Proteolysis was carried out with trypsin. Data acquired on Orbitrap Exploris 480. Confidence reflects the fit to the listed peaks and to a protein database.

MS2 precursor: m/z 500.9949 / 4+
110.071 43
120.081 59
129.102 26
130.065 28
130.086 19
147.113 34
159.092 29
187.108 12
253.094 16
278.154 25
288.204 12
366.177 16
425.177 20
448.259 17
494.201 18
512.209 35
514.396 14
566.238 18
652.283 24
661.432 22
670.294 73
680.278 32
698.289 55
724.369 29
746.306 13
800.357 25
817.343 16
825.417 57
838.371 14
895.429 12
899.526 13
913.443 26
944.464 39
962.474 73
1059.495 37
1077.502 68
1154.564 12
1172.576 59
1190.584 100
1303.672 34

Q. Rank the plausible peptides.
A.
  GTHESWILDHTFEGLMK (prob. 99%)

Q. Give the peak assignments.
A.
* 110.071 = Imm-H
* 120.081 = Imm-F
* 129.102 = y1-H2O
* 130.086 = y1-NH3
* 147.113 = y1
* 159.092 = Imm-W
* 253.094 = int(DH)
* 278.154 = y2
* 366.177 = int(LDH)
* 425.177 = b4
* 448.259 = y4
* 494.201 = b5-H2O
* 512.209 = b5
* 670.294 = a6
* 680.278 = b6-H2O
* 698.289 = b6
* 724.369 = y6
* 825.417 = y7
* 944.464 = y8-H2O
* 962.474 = y8
* 1059.495 = y9-H2O
* 1077.502 = y9
* 1172.576 = y10-H2O
* 1190.584 = y10
* 1303.672 = y11

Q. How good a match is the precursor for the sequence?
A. The calculated m/z equals 500.9938; accordingly, the error equals +2.1 ppm.

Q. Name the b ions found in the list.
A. b4, b5 and b6.

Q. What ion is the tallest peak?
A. The peak at m/z 1190.584 is y10: the last 10 residues (LDHTFEGLMK), charge 1+.

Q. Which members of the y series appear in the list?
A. y1, y2, y4, y6, y7, y8, y9, y10 and y11.